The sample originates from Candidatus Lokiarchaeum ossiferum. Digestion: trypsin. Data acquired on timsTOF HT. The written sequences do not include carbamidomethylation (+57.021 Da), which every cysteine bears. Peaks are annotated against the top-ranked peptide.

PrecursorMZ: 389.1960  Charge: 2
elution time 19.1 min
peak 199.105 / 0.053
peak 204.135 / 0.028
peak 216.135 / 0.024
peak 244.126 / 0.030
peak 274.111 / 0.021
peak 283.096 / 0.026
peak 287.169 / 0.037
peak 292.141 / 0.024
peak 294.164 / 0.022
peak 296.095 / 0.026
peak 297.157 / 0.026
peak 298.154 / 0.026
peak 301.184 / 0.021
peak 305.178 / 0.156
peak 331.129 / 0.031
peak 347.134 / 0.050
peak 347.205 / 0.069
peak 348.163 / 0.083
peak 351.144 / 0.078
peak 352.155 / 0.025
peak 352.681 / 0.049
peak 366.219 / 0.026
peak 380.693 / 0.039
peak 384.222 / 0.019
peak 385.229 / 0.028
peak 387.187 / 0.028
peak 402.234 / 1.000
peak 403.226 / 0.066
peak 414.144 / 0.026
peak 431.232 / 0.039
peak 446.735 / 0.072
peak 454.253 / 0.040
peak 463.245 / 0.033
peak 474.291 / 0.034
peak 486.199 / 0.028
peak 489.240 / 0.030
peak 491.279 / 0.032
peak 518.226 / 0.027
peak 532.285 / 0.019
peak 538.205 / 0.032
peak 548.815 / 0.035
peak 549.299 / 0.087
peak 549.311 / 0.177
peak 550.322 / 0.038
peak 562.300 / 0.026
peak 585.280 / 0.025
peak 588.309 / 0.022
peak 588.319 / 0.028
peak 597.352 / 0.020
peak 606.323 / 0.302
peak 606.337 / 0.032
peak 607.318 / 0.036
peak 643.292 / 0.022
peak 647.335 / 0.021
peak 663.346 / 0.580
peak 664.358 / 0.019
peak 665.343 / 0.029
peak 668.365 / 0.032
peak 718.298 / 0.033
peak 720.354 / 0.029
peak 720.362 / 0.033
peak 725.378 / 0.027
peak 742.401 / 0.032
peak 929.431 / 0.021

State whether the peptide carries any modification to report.
No modification to report.

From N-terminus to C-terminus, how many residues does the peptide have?
9 residues.

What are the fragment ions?
| m/z | ion |
|---|---|
| 204.14 | y2 +GK |
| 305.18 | y3 +T |
| 402.23 | y4 +P |
| 549.30 | y5 +F |
| 606.32 | y6 +G |
| 663.35 | y7 +G |
| 720.36 | y8 +G |
| 287.17 | y3-H2O |
| 384.22 | y4-H2O |
| 532.29 | y5-NH3 |
| 588.32 | y6-H2O |
| 199.11 | int PT |

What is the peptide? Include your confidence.
GGGGFPTGK (very high)

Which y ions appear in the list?
y2, y3, y4, y5, y6, y7 and y8.

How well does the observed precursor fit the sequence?
m/z (calc) = 389.1981; error = -5.5 ppm.